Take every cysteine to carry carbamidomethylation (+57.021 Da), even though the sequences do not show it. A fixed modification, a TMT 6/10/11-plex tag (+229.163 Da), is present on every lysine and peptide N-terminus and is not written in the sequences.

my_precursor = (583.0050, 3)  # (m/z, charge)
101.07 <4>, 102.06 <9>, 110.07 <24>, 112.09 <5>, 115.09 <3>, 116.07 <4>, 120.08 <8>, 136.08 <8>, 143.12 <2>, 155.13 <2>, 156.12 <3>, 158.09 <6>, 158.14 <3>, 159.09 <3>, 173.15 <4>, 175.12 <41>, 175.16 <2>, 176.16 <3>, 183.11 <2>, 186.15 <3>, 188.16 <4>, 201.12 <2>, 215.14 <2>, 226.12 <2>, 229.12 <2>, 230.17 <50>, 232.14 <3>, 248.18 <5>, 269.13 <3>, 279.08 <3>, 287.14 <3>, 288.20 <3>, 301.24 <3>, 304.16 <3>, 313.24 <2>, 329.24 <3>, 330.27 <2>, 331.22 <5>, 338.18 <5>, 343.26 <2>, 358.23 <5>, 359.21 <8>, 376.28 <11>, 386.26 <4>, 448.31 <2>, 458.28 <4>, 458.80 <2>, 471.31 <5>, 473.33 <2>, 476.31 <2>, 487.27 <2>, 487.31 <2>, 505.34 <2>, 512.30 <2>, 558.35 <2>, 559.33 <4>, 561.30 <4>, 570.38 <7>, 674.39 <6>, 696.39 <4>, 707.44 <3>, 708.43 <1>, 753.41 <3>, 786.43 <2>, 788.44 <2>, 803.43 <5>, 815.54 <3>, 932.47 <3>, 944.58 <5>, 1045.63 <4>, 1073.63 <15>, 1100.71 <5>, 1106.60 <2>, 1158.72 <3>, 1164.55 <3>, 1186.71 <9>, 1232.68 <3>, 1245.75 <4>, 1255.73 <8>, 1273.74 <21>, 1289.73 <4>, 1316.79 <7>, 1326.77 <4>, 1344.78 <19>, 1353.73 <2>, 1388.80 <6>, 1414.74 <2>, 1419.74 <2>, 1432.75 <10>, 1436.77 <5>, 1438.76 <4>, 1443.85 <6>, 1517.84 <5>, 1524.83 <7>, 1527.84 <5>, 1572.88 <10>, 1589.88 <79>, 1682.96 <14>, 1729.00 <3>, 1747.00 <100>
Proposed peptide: EVKEELSAVER
Confidence: 99%
Could also be: none in contention
Molecular formula: C70[13C]8H133N17[15N]2O25 | Cleavages seen: 10 of 10 | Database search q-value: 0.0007 | Source protein: Proliferation marker protein Ki-67 (MKI67, P46013)
Matched peaks: y1 = 175.12; y2 = 304.16; y5 = 561.30; y6 = 674.39; y7 = 803.43; y8 = 932.47; y9 = 1289.73; y10 = 1388.80; b1 = 359.21; b2 = 458.28; b3 = 815.54; b4 = 944.58; b5 = 1073.63; b6 = 1186.71; b7 = 1273.74; b8 = 1344.78; b9 = 1443.85; y1-NH3 = 158.09; y2-NH3 = 287.14; b7-H2O = 1255.73; b8-H2O = 1326.77; a1 = 331.22; a5 = 1045.63; a6 = 1158.72; a7 = 1245.75; a8 = 1316.79; precursor = 1747.00; E immonium = 102.06; R-NH3 immonium = 112.09; intact tag = 230.17

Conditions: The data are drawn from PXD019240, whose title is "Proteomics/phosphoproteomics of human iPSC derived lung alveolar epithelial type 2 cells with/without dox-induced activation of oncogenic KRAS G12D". Organism: Homo sapiens. Sample details: strain: iPSC line with NKX2-1 GFP and SFTPC tdTomato reporters; material: iPSC-derived alveolar epithelial type 2 cells; genotype: doxycycline-inducible KRAS G12D in AAVS1; extract: whole proteome; tmt mix: doxycycline vs vehicle. Cleaved with trypsin. Spectra from Q Exactive HF-X. Peaks come from MaxQuant's processed lists, in which most multiply charged fragments are given as 1+.